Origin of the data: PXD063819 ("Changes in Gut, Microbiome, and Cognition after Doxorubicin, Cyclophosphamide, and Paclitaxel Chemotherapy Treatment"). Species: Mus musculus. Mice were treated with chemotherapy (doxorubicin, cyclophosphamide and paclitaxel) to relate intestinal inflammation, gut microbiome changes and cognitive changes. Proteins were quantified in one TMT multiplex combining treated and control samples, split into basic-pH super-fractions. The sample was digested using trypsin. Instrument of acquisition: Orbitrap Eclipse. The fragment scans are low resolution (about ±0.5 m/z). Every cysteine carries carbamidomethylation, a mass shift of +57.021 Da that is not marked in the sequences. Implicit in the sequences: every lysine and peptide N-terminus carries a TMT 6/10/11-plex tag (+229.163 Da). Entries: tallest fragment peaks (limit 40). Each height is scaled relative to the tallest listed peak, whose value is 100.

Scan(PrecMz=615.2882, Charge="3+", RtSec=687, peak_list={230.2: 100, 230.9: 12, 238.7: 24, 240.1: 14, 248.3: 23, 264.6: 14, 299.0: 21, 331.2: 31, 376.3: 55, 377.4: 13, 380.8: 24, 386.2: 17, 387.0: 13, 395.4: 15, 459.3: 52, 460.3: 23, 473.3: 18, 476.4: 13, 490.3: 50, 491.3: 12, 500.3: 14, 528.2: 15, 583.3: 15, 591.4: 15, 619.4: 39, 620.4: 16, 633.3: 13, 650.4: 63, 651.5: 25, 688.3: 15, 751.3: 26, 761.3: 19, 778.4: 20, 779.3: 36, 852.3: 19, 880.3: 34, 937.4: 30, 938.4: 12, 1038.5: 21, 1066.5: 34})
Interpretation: TQCCTGEQCNK
Confidence: 99%
Chemical formula: C66[13C]8H124N20[15N]2O26S3
Share of listed intensity explained: 70%
Bonds covered: 10 of 10
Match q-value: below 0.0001
Organism: Mus musculus
Neutral mass: 1842.843 Da
Order taken from the database: none
Peak annotations:
230.2 → b2(2+)
650.4 → y3
376.3 → y1
459.3 → b2
490.3 → y2
619.4 → b3
779.3 → b4
880.3 → b5
1066.5 → b7
331.2 → b1
937.4 → b6
751.3 → a4
651.5 → y3 13C
778.4 → y4
761.3 → b4-18 or y4-17
473.3 → y2-17
620.4 → b3 13C
591.4 → a3
377.4 → y1 13C
633.3 → y3-17
491.3 → y2 13C
938.4 → b6 13C